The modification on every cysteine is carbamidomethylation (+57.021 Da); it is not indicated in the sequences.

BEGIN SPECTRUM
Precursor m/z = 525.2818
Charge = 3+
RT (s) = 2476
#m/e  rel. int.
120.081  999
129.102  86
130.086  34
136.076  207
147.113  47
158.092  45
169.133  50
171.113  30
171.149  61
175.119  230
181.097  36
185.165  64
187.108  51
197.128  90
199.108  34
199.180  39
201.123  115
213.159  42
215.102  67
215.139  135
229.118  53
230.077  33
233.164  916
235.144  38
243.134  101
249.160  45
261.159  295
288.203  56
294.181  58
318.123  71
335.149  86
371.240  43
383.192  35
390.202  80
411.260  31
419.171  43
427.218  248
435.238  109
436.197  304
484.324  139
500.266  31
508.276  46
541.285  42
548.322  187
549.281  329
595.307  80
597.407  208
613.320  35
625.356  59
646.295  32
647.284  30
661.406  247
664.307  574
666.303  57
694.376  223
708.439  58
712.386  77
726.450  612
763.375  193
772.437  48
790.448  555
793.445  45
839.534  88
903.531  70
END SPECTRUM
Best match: VPTLDVSVVDLTCR
ID confidence: 0.99
Runners-up: none found
Mods: only the fixed ones; Theoretical neutral mass: 1572.8181 Da; Error: +3.4 ppm; Intensity explained: 31%; Source protein: Glyceraldehyde-3-phosphate dehydrogenase (Cthe_0137, A3DBP9); Stretches of unproven order: V1-P2, T3-L4, D5-V6
Fragment matches: y1 = 175.12 | y2 = 335.15 | y3 = 436.20 | y4 = 549.28 | y5 = 664.31 | y6 = 763.38 | b2 = 197.13 | b4 = 411.26 | b6 = 625.36 | b7 = 712.39 | y1-NH3 = 158.09 | y2-NH3 = 318.12 | y3-NH3 = 419.17 | y5-H2O = 646.30 | y5-NH3 = 647.28 | b5-H2O = 508.28 | b7-H2O = 694.38 | b8-H2O = 793.45 | a2 = 169.13 | int. PTLD = 427.22 | int. PTLDVS = 613.32

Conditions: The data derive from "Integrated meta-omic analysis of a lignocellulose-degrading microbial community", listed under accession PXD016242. The sample: organism: SEM1b microbial consortium (Ruminiclostridium thermocellum, Coprothermobacter proteolyticus, Methanothermobacter thermautotrophicus and others); material: cells from culture; medium: spruce cellulose medium; time: 13 h. The proteins underwent trypsin digestion. Mass spectrometer: Q Exactive. Fragmentation method: HCD.